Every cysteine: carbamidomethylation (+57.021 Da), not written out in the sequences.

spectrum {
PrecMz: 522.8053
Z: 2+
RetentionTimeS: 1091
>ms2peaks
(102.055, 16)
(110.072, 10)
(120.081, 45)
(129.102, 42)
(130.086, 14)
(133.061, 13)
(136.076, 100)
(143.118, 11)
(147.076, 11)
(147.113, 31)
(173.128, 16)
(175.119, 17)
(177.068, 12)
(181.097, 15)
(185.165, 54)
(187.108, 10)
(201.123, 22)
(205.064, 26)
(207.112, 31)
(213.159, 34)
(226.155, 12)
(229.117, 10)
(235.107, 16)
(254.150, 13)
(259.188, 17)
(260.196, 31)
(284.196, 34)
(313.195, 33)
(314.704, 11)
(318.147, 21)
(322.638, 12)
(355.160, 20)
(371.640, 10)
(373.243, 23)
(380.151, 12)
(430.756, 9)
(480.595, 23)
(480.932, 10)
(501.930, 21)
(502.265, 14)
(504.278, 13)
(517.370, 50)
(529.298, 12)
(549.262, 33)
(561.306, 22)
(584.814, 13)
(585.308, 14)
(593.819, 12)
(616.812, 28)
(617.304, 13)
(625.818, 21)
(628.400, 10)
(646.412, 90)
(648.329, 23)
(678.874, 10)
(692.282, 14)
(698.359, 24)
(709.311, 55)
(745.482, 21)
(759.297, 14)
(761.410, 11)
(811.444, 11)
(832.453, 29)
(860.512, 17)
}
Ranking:
#1 IVALVGGSGSGK	fairly confident
Elemental formula: C45H81N13O15; Calculated mass: 1043.5975 Da; Mass error: -1.4 ppm; Measured neutral mass: 1043.596 Da; Order not shown by the fragments: I1-V2, G6-G11
Interpreted peaks: 147.113 y1; 549.262 y7; 648.329 y8; 761.410 y9; 832.453 y10; 213.159 b2; 284.196 b3; 129.102 y1-H2O; 130.086 y1-NH3; 187.108 y2-NH3; 185.165 a2

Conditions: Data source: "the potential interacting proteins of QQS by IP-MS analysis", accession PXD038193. Organism: Arabidopsis thaliana. Anthers at flower stages 12-15 were collected; proteins were immunoprecipitated via the FLAG or GFP tag and analysed by LC-MS/MS on an LTQ instrument. Sample details: material: anthers; time: flower stage 12-15; genotype: QQS overexpression (35S:QQS-GFP); extract: anti-GFP immunoprecipitation. The sample was digested using trypsin. Instrument = LTQ; fragmentation = HCD.